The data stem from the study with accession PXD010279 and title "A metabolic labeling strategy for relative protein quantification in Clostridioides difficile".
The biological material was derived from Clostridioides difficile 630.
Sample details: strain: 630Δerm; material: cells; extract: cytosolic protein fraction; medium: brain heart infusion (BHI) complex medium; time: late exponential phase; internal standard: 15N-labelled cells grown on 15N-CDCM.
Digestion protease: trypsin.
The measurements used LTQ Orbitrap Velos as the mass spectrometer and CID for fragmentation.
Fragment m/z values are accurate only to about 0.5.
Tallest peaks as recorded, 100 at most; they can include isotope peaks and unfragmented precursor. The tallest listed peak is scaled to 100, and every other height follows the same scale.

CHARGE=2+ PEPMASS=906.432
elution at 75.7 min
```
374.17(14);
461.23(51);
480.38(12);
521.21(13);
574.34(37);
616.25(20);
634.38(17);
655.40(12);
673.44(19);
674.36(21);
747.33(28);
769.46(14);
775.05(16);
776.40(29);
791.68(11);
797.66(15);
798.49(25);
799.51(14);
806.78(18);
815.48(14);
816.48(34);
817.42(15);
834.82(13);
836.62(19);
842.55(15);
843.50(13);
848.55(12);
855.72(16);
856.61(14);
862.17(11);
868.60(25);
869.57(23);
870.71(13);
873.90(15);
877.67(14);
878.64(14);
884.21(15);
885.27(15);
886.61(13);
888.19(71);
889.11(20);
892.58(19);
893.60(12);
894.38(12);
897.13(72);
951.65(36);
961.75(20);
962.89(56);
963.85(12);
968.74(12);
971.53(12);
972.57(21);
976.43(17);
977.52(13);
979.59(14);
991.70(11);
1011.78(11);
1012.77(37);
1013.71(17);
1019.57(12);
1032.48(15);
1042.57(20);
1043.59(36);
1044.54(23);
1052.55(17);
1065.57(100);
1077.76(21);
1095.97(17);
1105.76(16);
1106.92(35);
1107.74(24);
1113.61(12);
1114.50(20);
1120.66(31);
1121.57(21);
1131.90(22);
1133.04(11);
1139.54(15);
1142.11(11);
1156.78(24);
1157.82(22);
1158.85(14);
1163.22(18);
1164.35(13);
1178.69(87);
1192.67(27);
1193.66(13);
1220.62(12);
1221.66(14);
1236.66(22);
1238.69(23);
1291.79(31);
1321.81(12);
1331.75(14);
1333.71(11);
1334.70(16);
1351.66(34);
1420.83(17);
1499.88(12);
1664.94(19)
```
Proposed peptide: EMMEILNDYVIGQEK, probability 99%
Elemental formula: C78H126N18O27S2
Calculated monoisotopic mass: 1810.8481 Da
Cleavages seen: 10 of 14
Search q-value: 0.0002
Protein: ATP-dependent Clp protease ATP-binding subunit ClpX (clpX, Q180E8)
Protein positions: 65-79
Observed mass: 1810.849 Da
Order taken from the database: E1-M2, G12-K15
Fragment annotation:
374.17: b3-H2O
461.23: y4
521.21: b4
574.34: y5
616.25: b5-H2O
634.38: b5
655.40: y6-H2O
673.44: y6
747.33: b6
776.40: y13(2+)
836.62: y7
897.13: parent-H2O(2+)
951.65: y8
976.43: b8
977.52: b8 13C
1065.57: y9
1139.54: b9
1178.69: y10
1220.62: b10-H2O
1238.69: b10
1291.79: y11
1333.71: b11-H2O
1334.70: b11-NH3
1351.66: b11
1420.83: y12